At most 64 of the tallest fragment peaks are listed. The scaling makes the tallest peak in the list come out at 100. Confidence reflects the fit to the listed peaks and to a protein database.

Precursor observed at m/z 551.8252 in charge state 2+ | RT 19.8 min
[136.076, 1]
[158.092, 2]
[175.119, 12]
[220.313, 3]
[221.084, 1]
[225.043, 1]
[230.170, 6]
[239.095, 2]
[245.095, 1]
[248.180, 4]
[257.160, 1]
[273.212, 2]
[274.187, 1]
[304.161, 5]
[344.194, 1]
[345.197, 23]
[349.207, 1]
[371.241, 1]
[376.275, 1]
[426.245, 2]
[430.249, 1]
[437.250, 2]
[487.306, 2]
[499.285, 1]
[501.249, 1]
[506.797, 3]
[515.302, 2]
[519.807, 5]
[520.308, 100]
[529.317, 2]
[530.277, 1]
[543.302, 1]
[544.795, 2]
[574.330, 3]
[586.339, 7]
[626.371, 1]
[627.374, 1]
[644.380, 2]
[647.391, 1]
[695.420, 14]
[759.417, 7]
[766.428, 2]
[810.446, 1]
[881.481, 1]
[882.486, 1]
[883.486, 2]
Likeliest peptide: [+229.1629]-LADGQTLR
Confidence: 90%
Next best: none found
PTMs: a TMT 6/10/11-plex tag on the N-terminus
Formula: C44[13C]4H84N13[15N]O15
Calculated mass: 1101.6345 Da
Precursor mass error: +1.2 ppm
Intensity explained: 14%
Cleavages seen: 3 of 7
Precursor neutral mass: 1101.636 Da
Assignments: 158.092 (y1-NH3), 175.119 (y1), 230.170 (cleaved tag), 371.241 (y3-H2O), 529.317 (b3), 543.302 (prec-NH3^2), 574.330 (y5), 586.339 (b4)

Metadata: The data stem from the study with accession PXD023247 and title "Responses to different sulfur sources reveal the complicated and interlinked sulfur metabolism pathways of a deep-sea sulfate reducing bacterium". The sample derives from Oceanidesulfovibrio marinus. Experimental condition: run type: fraction series; strain: CS1; material: cells. Enzyme used for proteolysis: trypsin. MS instrument: Q Exactive Plus | fragmentation: HCD.